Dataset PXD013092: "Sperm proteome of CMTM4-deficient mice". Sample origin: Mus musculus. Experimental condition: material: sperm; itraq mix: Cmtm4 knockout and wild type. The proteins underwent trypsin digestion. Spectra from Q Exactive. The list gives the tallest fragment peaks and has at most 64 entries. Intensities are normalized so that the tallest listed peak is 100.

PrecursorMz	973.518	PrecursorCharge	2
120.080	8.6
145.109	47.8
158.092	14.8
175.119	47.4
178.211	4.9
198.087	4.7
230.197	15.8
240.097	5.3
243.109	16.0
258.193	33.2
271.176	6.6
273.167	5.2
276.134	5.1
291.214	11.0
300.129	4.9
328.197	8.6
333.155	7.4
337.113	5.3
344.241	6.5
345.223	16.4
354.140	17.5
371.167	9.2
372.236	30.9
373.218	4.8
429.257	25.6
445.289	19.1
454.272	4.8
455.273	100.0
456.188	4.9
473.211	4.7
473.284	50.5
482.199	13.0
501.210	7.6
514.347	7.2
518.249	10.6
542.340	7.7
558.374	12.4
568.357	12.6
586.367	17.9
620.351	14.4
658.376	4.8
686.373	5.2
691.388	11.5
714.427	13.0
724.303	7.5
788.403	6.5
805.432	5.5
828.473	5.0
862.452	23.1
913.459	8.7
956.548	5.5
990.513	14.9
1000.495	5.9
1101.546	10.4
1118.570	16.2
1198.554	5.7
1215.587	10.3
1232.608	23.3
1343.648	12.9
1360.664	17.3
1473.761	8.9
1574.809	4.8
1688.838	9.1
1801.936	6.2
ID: [iTRAQ4plex]-LNTLQNQQGNAFQGLR
Match probability: 0.99
Mods: an iTRAQ 4-plex tag on the N-terminus | Elemental formula: C80[13C]3H136N27[15N]O26 | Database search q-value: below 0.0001 | Protein's organism: Mus musculus | Neutral mass: 1945.021 Da | Residues whose order the peaks leave open: G14-L15
Annotation: 120.080: imm(F), 145.109: whole tag, 158.092: y1-NH3+, 175.119: y1+, 230.197: a1+, 243.109: internal-QN, 258.193: b1+, 271.176: y2-NH3+, 276.134: internal-FQ, 300.129: internal-QGN, 328.197: y3-NH3+, 333.155: internal-NAF, 344.241: a2+, 345.223: y3+, 371.167: internal-QNQ, 372.236: b2+, 445.289: a3+, 455.273: b3-H2O+, 473.284: b3+, 558.374: a4+, 568.357: b4-H2O+, 586.367: b4+, 620.351: y5+, 691.388: y6+, 714.427: b5+, 788.403: y7-NH3+, 805.432: y7+, 828.473: b6+, 862.452: y8+, 990.513: y9+, 1101.546: y10-NH3+, 1118.570: y10+, 1215.587: y11-NH3+, 1232.608: y11+, 1343.648: y12-NH3+, 1360.664: y12+, 1473.761: b12+, 1574.809: y14+, 1688.838: y15+